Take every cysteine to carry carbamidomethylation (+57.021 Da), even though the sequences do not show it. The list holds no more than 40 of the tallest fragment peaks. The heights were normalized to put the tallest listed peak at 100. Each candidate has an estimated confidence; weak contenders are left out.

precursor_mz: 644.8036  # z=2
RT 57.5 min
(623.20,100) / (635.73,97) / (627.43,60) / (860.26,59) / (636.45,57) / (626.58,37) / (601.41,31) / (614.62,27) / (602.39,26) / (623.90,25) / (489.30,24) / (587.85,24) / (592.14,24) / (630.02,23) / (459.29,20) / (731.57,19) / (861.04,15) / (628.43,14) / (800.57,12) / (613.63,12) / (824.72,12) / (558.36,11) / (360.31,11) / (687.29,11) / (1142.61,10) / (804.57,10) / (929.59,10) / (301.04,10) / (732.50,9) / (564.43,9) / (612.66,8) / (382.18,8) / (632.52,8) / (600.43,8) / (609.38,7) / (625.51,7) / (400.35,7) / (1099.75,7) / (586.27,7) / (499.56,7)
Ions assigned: 360.31 (y3) | 489.30 (y4) | 602.39 (y5) | 731.57 (y6) | 587.85 (y10(2+)) | 301.04 (b3) | 558.36 (b5) | 687.29 (b6) | 929.59 (b8) | 1142.61 (b10) | 635.73 (precursor-H2O(2+)) | 732.50 (y6 isotope)
Likeliest peptide: (carb)-AADQEELENVK
ID confidence: moderate, 80%
Observed mass: 1287.593 Da

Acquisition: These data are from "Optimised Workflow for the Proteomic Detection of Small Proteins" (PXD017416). The specimen is from Bacillus subtilis subsp. subtilis str. 168. The sample: strain: 168 trp+; material: cells; extract: Lys-C digest; method: LTQ Orbitrap Elite, CID. The experiment used CID for fragmentation. Fragments were measured at unit resolution, so match them within 0.5 m/z.